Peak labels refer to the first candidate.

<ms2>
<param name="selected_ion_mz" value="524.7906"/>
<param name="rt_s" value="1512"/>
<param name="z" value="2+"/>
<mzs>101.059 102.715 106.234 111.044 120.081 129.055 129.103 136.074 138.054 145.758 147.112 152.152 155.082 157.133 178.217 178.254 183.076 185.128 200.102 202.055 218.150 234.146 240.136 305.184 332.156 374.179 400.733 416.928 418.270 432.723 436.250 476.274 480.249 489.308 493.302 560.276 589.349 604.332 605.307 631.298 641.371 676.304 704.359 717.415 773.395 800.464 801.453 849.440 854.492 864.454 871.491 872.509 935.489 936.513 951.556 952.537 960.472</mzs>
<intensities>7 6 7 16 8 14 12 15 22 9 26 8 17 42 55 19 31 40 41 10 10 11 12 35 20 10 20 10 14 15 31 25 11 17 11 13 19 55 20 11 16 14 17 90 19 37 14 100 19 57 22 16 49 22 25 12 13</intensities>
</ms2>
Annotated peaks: {"147.112": "y(1)", "234.146": "y(2)", "305.184": "y(3)", "418.270": "y(4)", "489.308": "y(5)", "604.332": "y(6)", "717.415": "y(7)", "864.454": "y(8)", "432.723": "y(8)^2+", "935.489": "y(9)", "185.128": "b(2)", "560.276": "b(5)", "129.103": "y(1)-H2O", "400.733": "y(8)-CH4SO^2+", "871.491": "y(9)-CH4SO", "157.133": "a(2)"}
Sequence: IAM[Oxidation]LDAIASK, probability 99%
Error: +3.1 ppm | Measured neutral mass: 1047.567 Da | Order taken from the database: none

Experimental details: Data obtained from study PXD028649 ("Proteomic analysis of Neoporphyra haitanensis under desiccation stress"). The material is from Pyropia haitanensis. Recorded for this sample: material: thalli; treatment: hydrated (control). The proteins were cleaved with trypsin. The peptide ions were fragmented by HCD; the mass spectrometer was Orbitrap Fusion Lumos.